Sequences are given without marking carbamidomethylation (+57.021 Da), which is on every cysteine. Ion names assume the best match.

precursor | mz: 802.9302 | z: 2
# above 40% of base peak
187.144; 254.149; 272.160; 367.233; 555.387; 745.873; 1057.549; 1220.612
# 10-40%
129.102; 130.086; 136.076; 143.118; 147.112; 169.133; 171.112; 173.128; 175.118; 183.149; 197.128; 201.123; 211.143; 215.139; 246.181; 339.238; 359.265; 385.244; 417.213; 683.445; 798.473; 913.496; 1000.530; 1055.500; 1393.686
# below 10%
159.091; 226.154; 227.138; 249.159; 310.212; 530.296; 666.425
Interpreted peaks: 147.11 y1 +K | 246.18 y2 +V | 359.27 y3 +L | 555.39 y5 +PV | 683.45 y6 +Q | 798.47 y7 +D | 913.50 y8 +D | 1000.53 y9 +S | 1057.55 y10 +G | 1220.61 y11 +Y | 171.11 b2 +GL | 272.16 b3 +T | 385.24 b4 +I | 129.10 y1-H2O | 130.09 y1-NH3 | 254.15 b3-H2O | 367.23 b4-H2O | 530.30 b5-H2O | 143.12 a2 | 169.13 int PV-CO | 187.14 int LT-CO | 197.13 int PV | 215.14 int LT | 310.21 int PVL | 136.08 immonium Y
Putative IDs:
1. GLTIYGSDDQPVLVK (99%)
Cleavages seen: 12 of 14; Precursor neutral mass: 1603.846 Da; Order taken from the database: G1-L2, P11-V12

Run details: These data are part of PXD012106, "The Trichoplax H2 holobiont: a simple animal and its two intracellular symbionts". The sample analysed here came from Trichoplax sp. H2. Peptides were produced with trypsin as the protease. Instrument = Q Exactive; fragmentation = HCD.